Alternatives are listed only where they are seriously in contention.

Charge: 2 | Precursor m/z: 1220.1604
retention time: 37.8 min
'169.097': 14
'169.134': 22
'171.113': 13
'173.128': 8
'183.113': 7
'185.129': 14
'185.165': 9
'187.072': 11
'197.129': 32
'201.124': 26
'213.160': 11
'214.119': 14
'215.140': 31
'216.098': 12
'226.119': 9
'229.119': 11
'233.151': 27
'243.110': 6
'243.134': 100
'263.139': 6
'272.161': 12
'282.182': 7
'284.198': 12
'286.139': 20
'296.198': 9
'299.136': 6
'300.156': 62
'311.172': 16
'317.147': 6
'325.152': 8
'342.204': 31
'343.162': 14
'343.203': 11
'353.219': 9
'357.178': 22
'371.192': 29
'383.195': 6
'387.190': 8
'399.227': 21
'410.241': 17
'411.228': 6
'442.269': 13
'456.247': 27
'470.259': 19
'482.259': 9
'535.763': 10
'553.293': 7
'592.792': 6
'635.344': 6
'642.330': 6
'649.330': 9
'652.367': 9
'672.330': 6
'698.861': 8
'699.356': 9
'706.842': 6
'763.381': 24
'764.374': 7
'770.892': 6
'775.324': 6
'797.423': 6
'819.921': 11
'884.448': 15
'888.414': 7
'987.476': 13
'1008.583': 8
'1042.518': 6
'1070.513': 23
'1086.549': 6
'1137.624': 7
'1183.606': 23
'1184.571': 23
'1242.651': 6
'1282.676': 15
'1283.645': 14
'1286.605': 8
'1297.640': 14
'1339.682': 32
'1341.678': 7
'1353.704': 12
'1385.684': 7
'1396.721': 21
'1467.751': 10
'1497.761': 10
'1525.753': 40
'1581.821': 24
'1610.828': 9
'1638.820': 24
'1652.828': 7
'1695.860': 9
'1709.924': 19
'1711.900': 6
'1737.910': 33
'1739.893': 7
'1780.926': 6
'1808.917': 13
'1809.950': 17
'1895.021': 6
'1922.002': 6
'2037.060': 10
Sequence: LEVNPVVTRESDGELVALDAVTL
Confidence: firm, 99%
Mods: none
Mass error: +6.5 ppm
Cleavages seen: 16 of 22
Source protein: ATP-citrate lyase, beta subunit (aclB, A0A0K2G827)
Protein positions: 187-209
Precursor neutral mass: 2438.306 Da
Order not shown by the fragments: L1-E2, V7-R9, S11-D12, A20-V21, T22-L23
Fragment ions: a2 at 215.140 | y2 at 233.151 | b2 at 243.134 | int(AVT) at 272.161 | int(LVA) at 284.198 | int(DAV) at 286.139 | int(PVV) at 296.198 | int(GEL) at 300.156 | int(VNP) at 311.172 | int(EVN-H2O) at 325.152 | b3 at 342.204 | int(EVN) at 343.162 | int(ALDA) at 371.192 | int(DAVT) at 387.190 | int(GELV) at 399.227 | int(VNPV) at 410.241 | b4 at 456.247 | b5 at 553.293 | b6-NH3 at 635.344 | b6 at 652.367 | b13++ at 698.861 | b13++ M+1 at 699.356 | b14++ at 763.381 | b15++ at 819.921 | b9 at 1008.583 | b10 at 1137.624 | b12 at 1339.682 | b13 at 1396.721 | a14 at 1497.761 | b14 at 1525.753 | b15 at 1638.820 | b16 at 1737.910 | b17 at 1808.917 | b18 at 1922.002 | b19 at 2037.060

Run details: Sample origin: Nitrospira moscoviensis. Proteins were cut into peptides with chymotrypsin. The spectra were recorded on Q Exactive.